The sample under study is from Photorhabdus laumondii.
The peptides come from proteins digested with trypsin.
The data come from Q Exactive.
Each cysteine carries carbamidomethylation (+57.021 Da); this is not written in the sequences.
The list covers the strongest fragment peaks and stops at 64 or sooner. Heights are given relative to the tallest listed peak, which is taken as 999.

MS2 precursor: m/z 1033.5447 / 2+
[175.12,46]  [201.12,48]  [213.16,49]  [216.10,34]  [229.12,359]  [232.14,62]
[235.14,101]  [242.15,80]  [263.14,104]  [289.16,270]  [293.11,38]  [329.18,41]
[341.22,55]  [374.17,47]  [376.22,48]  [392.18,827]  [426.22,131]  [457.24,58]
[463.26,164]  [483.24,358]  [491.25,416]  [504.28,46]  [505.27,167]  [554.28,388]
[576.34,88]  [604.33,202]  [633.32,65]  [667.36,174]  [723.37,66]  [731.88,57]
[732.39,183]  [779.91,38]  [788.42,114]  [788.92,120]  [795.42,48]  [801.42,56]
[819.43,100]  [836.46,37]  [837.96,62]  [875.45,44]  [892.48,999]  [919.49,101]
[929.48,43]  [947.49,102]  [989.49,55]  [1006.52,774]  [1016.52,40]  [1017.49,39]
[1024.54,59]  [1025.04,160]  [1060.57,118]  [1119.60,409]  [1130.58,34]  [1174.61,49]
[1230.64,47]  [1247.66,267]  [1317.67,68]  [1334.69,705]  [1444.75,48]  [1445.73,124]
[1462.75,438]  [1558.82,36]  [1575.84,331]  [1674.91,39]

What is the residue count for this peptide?
The peptide has 19 residues.

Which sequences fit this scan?
VEYVLQSQINPQLAGHGGR
Reliability: 0.99

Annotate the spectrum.
y1 (175.12), y2 (232.14), y3 (289.16), y4 (426.22), y5 (483.24), y6 (554.28), y7 (667.36), y8 (795.42), y9 (892.48), y10 (1006.52), y11 (1119.60), y12 (1247.66), y13 (1334.69), y14 (1462.75), y14++ (731.88), y15 (1575.84), y15++ (788.42), y16 (1674.91), y16++ (837.96), y17++ (919.49), b2 (229.12), b3 (392.18), b4 (491.25), b5 (604.33), b6 (732.39), b7 (819.43), b8 (947.49), b9 (1060.57), b10 (1174.61), y9-NH3 (875.45), y10-NH3 (989.49), y12-NH3 (1230.64), y13-NH3 (1317.67), y14-H2O (1444.75), y14-NH3 (1445.73), y14-NH3++ (723.37), y15-NH3 (1558.82), y15-NH3++ (779.91), b3-H2O (374.17), b7-H2O (801.42), b8-H2O (929.48), a2 (201.12), a4 (463.26), a5 (576.34), prec-H2O++ (1024.54), prec-NH3++ (1025.04), internal-VL (213.16), internal-QS (216.10), internal-YV-CO (235.14), internal-LQ (242.15), internal-YV (263.14), internal-EY (293.11), internal-LQS (329.18), internal-VLQ (341.22), internal-YVL (376.22), internal-LQSQ (457.24), internal-YVLQ (504.28), internal-EYVL (505.27), y15++ M+1 (788.92)

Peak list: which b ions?
b2, b3, b4, b5, b6, b7, b8, b9 and b10.

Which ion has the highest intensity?
What appears at m/z 892.48 is y9, namely the last 9 residues (PQLAGHGGR), charge 1+.